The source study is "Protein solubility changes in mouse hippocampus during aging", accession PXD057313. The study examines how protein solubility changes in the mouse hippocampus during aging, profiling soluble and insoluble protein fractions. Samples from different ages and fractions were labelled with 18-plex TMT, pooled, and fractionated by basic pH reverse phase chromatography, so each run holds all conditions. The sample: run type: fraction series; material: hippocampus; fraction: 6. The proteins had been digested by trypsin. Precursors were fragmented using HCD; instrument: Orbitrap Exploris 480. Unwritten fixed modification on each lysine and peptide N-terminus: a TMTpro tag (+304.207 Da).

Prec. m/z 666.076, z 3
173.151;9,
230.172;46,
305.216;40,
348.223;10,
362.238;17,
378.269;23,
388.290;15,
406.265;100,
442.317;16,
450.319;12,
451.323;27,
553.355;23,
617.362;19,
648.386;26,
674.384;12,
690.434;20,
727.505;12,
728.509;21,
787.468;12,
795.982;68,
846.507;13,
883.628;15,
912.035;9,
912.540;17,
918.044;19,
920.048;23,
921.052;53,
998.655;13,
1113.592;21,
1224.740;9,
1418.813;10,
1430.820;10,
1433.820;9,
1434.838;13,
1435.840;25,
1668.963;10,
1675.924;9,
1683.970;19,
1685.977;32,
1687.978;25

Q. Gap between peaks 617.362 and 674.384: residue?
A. The step is 57.022; glycine (G) has residue mass 57.021 and matches it.

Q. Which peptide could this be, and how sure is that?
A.
1. TPNGPNIDKK (near certain)

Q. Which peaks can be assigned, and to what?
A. y1 451.323 | y2 883.628 | y2²⁺ 442.317 | y3 998.655 | y7²⁺ 690.434 | y9²⁺ 795.982 | b1 406.265 | b3 617.362 | b4 674.384 | b8 1113.592 | y9-NH3²⁺ 787.468 | a1 378.269 | intact tag 305.216

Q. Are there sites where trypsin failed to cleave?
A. The chain stayed uncut after K9, which makes 1.

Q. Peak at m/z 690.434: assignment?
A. Ion y7²⁺ is the peak at m/z 690.434: the last 7 residues (GPNIDKK), charge 2+.

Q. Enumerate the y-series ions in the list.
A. y1, y2, y3, y7 and y9.